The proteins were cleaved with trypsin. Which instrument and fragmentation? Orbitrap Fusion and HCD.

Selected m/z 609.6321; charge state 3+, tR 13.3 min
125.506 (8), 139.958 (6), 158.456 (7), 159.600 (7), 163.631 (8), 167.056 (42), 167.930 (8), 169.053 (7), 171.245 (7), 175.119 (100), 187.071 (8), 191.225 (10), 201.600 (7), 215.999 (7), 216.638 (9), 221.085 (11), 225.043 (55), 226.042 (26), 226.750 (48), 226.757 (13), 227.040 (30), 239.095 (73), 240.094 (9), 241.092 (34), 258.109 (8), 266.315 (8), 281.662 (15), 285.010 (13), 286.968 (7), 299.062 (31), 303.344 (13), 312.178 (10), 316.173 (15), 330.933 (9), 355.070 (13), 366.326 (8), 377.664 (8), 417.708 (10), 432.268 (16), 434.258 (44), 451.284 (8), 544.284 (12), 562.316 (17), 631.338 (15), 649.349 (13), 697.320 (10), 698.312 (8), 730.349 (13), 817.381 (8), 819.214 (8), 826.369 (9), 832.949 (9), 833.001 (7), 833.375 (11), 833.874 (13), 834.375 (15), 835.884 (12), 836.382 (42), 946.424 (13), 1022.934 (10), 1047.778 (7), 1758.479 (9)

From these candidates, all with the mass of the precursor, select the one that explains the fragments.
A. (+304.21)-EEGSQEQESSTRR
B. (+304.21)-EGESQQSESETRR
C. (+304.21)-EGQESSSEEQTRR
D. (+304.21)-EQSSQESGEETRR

Answer: D
Ion matches (b and y): 5 for A, 5 for B, 5 for C and 8 for D.

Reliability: 0.99
Ions assigned: 175.119 y1; 216.638 y3²⁺; 417.708 y7²⁺; 432.268 y3; 434.258 b1; 544.284 y4-NH3; 562.316 b2; 631.338 b3-H2O; 649.349 b3; 697.320 y12²⁺; 730.349 y6-NH3; 817.381 y7-NH3; 946.424 y8-NH3